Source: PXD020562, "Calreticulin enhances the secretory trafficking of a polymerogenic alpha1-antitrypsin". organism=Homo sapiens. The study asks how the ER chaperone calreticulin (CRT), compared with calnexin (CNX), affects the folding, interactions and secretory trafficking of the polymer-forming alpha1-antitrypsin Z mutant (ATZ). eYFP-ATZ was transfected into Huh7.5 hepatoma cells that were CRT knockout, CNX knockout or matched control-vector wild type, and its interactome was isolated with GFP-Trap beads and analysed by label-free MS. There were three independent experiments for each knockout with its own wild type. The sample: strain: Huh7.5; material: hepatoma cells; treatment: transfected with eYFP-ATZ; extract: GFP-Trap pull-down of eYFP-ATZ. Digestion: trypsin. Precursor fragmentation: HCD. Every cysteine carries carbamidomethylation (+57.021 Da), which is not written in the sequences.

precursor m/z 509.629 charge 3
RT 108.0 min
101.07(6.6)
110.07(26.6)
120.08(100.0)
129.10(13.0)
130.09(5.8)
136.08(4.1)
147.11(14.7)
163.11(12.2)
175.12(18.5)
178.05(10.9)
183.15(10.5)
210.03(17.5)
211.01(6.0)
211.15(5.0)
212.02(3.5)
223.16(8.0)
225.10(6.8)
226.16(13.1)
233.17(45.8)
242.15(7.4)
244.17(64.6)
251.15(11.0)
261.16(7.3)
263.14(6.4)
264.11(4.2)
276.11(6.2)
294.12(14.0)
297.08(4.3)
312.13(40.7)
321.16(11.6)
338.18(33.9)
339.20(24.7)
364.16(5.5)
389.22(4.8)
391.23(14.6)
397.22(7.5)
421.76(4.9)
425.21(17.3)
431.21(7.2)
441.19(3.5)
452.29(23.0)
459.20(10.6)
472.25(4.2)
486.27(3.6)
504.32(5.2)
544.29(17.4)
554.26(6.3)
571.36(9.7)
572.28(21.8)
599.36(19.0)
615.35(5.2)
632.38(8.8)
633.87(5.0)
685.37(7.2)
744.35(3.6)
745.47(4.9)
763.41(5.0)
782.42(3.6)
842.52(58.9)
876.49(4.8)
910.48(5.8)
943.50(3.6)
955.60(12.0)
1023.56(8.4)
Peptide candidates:
  LFSSHLPIQLFPK	99%
Modified residues: none | Molecular formula: C75H115N17O17 | Theoretical neutral mass: 1525.8657 Da | Explained intensity: 80% | Organism: Homo sapiens | Observed mass: 1525.865 Da | Order not shown by the fragments: L1-F2, S3-H5
Fragment matches:
147.11,y1 +K
244.17,y2 +P
391.23,y3 +F
504.32,y4 +L
632.38,y5 +Q
842.52,y7 +PI
421.76,y7++
955.60,y8 +L
633.87,y11++ +SSH
261.16,b2 +LF
572.28,b5 +SSH
685.37,b6 +L
782.42,b7 +P
1023.56,b9 +IQ
129.10,y1-H2O
130.09,y1-NH3
226.16,y2-H2O
615.35,y5-NH3
233.17,a2
544.29,a5
183.15,internal LP-CO
211.15,internal LP
223.16,internal HL-CO
225.10,internal SH
242.15,internal IQ
251.15,internal HL
294.12,internal SSH-H2O
312.13,internal SSH
338.18,internal SHL
339.20,internal PIQ
389.22,internal QLF
425.21,internal SSHL
452.29,internal LPIQ
459.20,internal FSSH
486.27,internal QLFP
599.36,internal PIQLF
101.07,immonium Q
110.07,immonium H
120.08,immonium F